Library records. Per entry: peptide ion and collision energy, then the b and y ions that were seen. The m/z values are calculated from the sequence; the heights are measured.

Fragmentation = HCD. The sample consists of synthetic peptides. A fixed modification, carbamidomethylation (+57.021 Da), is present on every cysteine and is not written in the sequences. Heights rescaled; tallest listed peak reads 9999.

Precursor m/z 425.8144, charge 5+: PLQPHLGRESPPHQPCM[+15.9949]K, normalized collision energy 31
(147.113, 1371) = y1
(211.144, 3191) = b2
(276.119, 2430) = y4++
(287.161, 2291) = b5++
(294.148, 3225) = y2
(339.203, 4143) = b3
(343.526, 634) = b9+++
(343.703, 180) = b6++
(372.537, 8305) = b10+++
(404.888, 6074) = b11+++
(437.239, 912) = b12+++
(454.179, 2702) = y3
(482.925, 1008) = b13+++
(514.785, 889) = b9++
(525.611, 329) = b14+++
(551.232, 9999) = y4
(558.301, 6547) = b10++
(563.936, 1189) = y14+++
(573.314, 785) = b5
(596.287, 2597) = y15+++
(606.828, 2282) = b11++
(611.306, 255) = b16+++
(655.354, 1096) = b12++
(679.290, 237) = y5
(776.872, 601) = y13++
(816.349, 252) = y6
(845.401, 323) = y14++
(913.402, 185) = y7

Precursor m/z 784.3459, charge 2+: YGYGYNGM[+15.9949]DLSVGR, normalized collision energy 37
(175.119, 2588) = y1
(221.092, 6181) = b2
(232.140, 5009) = y2
(331.209, 2342) = y3
(384.155, 1399) = b3
(418.241, 6557) = y4
(441.177, 1459) = b4
(531.325, 9999) = y5
(646.352, 4687) = y6
(793.387, 773) = y7
(850.409, 2695) = y8
(964.452, 2812) = y9
(1127.515, 747) = y10
(1184.536, 1081) = y11

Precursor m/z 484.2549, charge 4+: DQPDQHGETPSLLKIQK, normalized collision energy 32
(147.113, 3794) = y1
(244.093, 6069) = b2
(275.171, 1113) = y2
(315.221, 714) = y5++
(341.146, 1072) = b3
(361.149, 512) = b6++
(371.763, 440) = y6++
(388.255, 1662) = y3
(415.279, 304) = y7++
(450.930, 333) = y12+++
(463.805, 5668) = y8++
(493.616, 413) = y13+++
(514.329, 1004) = y9++
(516.350, 2912) = y4
(531.958, 1296) = y14+++
(564.309, 9999) = y15+++
(607.361, 1501) = y11++
(629.434, 3498) = y5
(675.891, 1841) = y12++
(721.290, 362) = b6
(739.920, 328) = y13++
(742.519, 1776) = y6
(797.433, 969) = y14++
(829.551, 2079) = y7
(926.603, 2335) = y8

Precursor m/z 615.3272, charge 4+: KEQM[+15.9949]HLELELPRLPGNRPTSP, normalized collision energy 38
(116.071, 2995) = y1
(203.103, 1307) = y2
(258.145, 663) = b2
(335.652, 2189) = b5++
(386.203, 501) = b3
(456.716, 502) = b7++
(533.239, 601) = b4
(559.309, 398) = y15+++
(577.779, 474) = b9++
(596.333, 4519) = y11++
(642.690, 1200) = y17+++
(652.875, 5410) = y12++
(670.298, 2805) = b5
(717.397, 4890) = y13++
(728.369, 720) = y7
(773.939, 8339) = y14++
(825.421, 2627) = y8
(838.460, 9999) = y15++
(895.002, 5454) = y16++
(938.505, 1093) = y9
(963.531, 1744) = y17++

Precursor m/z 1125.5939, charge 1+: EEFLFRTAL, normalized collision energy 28
(406.161, 2149) = b3
(519.245, 1660) = b4
(822.414, 5537) = b6
(867.509, 9999) = y7
(923.462, 1716) = b7
(994.499, 2003) = b8
(996.551, 5419) = y8

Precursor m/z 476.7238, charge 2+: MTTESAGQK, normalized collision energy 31
(147.113, 876) = y1
(233.095, 2372) = b2
(332.193, 1164) = y3
(490.262, 3669) = y5
(619.305, 2795) = y6
(720.352, 9999) = y7
(821.400, 6786) = y8

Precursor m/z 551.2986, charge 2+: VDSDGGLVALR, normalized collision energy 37
(175.119, 3725) = y1
(215.103, 4816) = b2
(288.203, 1071) = y2
(302.135, 251) = b3
(359.240, 2676) = y3
(458.309, 3628) = y4
(571.393, 1299) = y5
(628.414, 2578) = y6
(685.436, 9999) = y7
(800.462, 3142) = y8
(887.495, 8124) = y9
(1002.521, 5385) = y10

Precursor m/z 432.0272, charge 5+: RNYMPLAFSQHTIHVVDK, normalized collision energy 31
(147.113, 1715) = y1
(262.140, 2024) = y2
(271.151, 2378) = b2
(283.131, 93) = b4++
(299.171, 203) = y5++
(361.208, 1448) = y3
(434.215, 9999) = b3
(437.567, 91) = y11+++
(460.277, 674) = y4
(474.767, 680) = y8++
(531.291, 346) = y14+++
(565.255, 2158) = b4
(582.312, 707) = y10++
(597.336, 854) = y5
(655.846, 750) = y11++
(673.327, 129) = b11++
(691.365, 1028) = y12++
(710.420, 516) = y6
(747.907, 253) = y13++
(811.467, 800) = y7
(948.526, 569) = y8
(1163.617, 122) = y10